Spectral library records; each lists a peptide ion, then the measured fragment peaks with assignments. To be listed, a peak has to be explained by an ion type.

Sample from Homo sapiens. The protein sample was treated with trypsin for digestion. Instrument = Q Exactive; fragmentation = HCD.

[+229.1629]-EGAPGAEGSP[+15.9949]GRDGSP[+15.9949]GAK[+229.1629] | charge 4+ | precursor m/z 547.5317
[
  155.081 5 = int PG
  171.076 9 = int P[+15.9949]G
  201.087 9 = int AE
  230.170 44 = whole tag
  309.194 20 = y(4)^2+
  331.217 9 = a(1)
  355.161 5 = int PGAE
  359.213 14 = b(1)
  376.276 24 = y(1)
  416.234 24 = b(2)
  447.313 19 = y(2)
  459.277 25 = a(3)
  487.271 100 = b(3)
  504.335 19 = y(3)
  545.294 5 = y(9)^2+
  601.819 69 = y(10)^2+
  613.353 9 = a(5)
  617.382 28 = y(4)
  641.345 85 = b(5)
  645.333 10 = y(11)^2+
  645.835 10 = y(11)^2+ M+1
  664.841 6 = y(12)-H2O^2+
  673.846 59 = y(12)^2+
  684.389 19 = a(6)
  704.419 4 = y(5)
  712.384 31 = b(6)
  729.361 12 = y(13)-H2O^2+
  761.435 10 = y(6)
  802.397 10 = y(15)^2+
  841.427 4 = b(7)
  898.450 5 = b(8)
]
Estimated confidence: 0.90

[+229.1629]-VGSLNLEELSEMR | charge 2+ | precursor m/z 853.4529
[
  158.092 9 = y(1)-NH3
  175.119 34 = y(1)
  201.124 3 = int SL
  228.134 4 = int LN
  230.170 100 = whole tag
  243.134 3 = int LE
  259.092 3 = int EE
  289.133 13 = y(2)-NH3
  301.243 29 = a(1)
  306.160 49 = y(2)
  329.238 24 = b(1)
  386.260 11 = b(2)
  445.297 7 = a(3)
  473.292 18 = b(3)
  522.235 7 = y(4)
  558.380 9 = a(4)
  586.376 14 = b(4)
  635.318 22 = y(5)
  700.421 39 = b(5)
  764.359 21 = y(6)
  785.508 8 = a(6)
  813.503 19 = b(6)
  844.448 12 = precursor-H2O^2+
  893.404 8 = y(7)
  942.546 31 = b(7)
  1006.488 3 = y(8)
  1043.588 3 = a(8)
  1071.589 31 = b(8)
  1103.509 8 = y(9)-NH3
  1120.530 11 = y(9)
  1184.672 8 = b(9)
  1233.608 4 = y(10)
  1320.648 8 = y(11)
  1377.664 36 = y(12)
  1400.754 7 = b(11)
]
Estimated confidence: 0.99

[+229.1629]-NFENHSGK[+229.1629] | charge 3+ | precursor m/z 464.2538
[
  120.081 7 = F immonium
  207.088 6 = int HS-H2O
  225.098 2 = int HS
  230.170 54 = whole tag
  252.108 6 = int NH
  316.219 6 = a(1)
  320.193 10 = y(4)-H2O^2+
  329.198 8 = y(4)^2+
  344.213 41 = b(1)
  376.275 17 = y(1)
  427.209 3 = b(5)-H2O^2+
  427.704 10 = b(5)-NH3^2+
  433.297 80 = y(2)
  458.580 8 = precursor-NH3^3+
  471.220 2 = b(6)-NH3^2+
  491.281 38 = b(2)
  499.733 2 = b(7)-NH3^2+
  502.318 6 = y(3)-H2O
  515.760 2 = y(7)-NH3^2+
  520.329 100 = y(3)
  592.330 20 = a(3)
  620.324 69 = b(3)
  657.388 7 = y(4)
  706.371 16 = a(4)
  717.342 7 = b(4)-NH3
  734.367 80 = b(4)
]
Estimated confidence: 0.99

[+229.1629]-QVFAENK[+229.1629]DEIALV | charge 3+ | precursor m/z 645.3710
[
  120.081 21 = F immonium
  157.134 13 = int IA-CO
  185.129 7 = int IA
  201.087 4 = int AE
  230.170 39 = whole tag
  231.170 13 = y(2)
  245.077 7 = int DE
  330.234 10 = a(1)
  358.229 35 = b(1)
  429.303 7 = a(2)
  457.298 56 = b(2)
  472.308 2 = int NK[+229.1629]
  473.293 5 = int K[+229.1629]D
  587.335 11 = b(3)-NH3
  602.333 5 = int K[+229.1629]DE
  604.365 38 = b(3)
  638.379 12 = b(7)^2+
  675.403 21 = b(4)
  686.885 3 = b(8)-H2O^2+
  687.380 7 = b(8)-NH3^2+
  695.890 72 = b(8)^2+
  716.378 10 = int ENK[+229.1629]D
  751.408 6 = b(9)-H2O^2+
  751.903 7 = b(9)-NH3^2+
  760.412 100 = b(9)^2+
  787.419 5 = b(5)-NH3
  804.448 10 = b(5)
  816.955 25 = b(10)^2+
  852.470 13 = b(11)^2+
]
Estimated confidence: 0.99

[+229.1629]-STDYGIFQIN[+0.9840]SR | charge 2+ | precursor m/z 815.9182
[
  120.081 7 = F immonium
  136.076 4 = Y immonium
  158.092 5 = y(1)-NH3
  175.119 10 = y(1)
  230.170 23 = whole tag
  244.140 2 = y(2)-H2O
  245.124 8 = y(2)-NH3
  262.151 100 = y(2)
  276.134 3 = int FQ
  289.208 3 = a(1)
  317.203 5 = b(1)
  359.167 2 = y(3)-H2O
  360.151 3 = y(3)-NH3
  377.178 9 = y(3)
  390.255 2 = a(2)
  418.249 2 = b(2)
  515.270 1 = b(3)-H2O
  533.277 26 = b(3)
  668.344 2 = a(4)
  696.340 6 = b(4)
  753.361 18 = b(5)
  838.451 8 = a(6)
  866.446 12 = b(6)
  985.520 1 = a(7)
  986.521 2 = a(7) M+1
  1013.514 7 = b(7)
  1098.554 3 = y(9)
  1113.580 1 = a(8)
  1141.569 5 = b(8)
  1369.688 5 = b(10)
  1370.686 5 = b(10) M+1
]
Estimated confidence: 0.99